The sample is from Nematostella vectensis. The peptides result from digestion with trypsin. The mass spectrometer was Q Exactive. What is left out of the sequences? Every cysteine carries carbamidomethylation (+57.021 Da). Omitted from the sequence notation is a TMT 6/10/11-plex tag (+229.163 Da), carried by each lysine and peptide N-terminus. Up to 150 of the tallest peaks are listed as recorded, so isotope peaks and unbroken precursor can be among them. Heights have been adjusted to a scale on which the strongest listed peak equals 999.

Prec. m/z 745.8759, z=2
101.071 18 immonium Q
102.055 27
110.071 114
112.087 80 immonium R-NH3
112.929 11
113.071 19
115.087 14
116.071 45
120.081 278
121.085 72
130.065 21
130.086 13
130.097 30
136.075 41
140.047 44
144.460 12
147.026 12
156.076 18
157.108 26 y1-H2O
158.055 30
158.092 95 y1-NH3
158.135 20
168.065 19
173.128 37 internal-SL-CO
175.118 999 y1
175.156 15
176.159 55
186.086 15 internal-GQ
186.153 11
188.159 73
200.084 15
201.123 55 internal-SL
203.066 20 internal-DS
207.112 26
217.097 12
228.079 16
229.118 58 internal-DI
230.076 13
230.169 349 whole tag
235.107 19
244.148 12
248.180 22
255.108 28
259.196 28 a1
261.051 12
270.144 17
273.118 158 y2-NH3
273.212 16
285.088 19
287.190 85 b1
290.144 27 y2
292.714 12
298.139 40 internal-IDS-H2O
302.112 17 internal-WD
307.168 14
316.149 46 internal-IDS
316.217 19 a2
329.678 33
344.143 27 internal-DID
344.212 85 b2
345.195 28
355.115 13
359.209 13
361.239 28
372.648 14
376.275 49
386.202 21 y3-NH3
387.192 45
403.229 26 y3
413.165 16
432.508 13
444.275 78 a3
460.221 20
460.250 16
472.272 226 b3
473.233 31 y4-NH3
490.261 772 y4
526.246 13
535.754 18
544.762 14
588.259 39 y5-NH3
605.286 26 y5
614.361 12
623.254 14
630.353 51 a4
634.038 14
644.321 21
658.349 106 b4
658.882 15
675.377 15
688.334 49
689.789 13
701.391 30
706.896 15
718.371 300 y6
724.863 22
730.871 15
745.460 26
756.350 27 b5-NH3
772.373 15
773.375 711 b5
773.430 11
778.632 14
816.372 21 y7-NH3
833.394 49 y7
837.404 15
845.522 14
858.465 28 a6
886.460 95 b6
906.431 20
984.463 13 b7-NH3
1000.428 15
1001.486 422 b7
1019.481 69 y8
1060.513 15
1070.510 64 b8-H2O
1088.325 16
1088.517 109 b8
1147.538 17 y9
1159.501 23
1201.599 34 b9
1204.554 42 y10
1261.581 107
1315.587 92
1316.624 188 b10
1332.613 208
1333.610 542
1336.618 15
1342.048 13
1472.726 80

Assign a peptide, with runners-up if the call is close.
GGQWDIDSLDR [almost certain, 99%]

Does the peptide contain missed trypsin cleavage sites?
Zero missed sites.

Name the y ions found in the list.
y1, y2, y3, y4, y5, y6, y7, y8, y9 and y10.

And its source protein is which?
Vacuolar protein sorting-associated protein 45 (NEMVEDRAFT_v1g229729, A7S9U5), residues 147 to 157.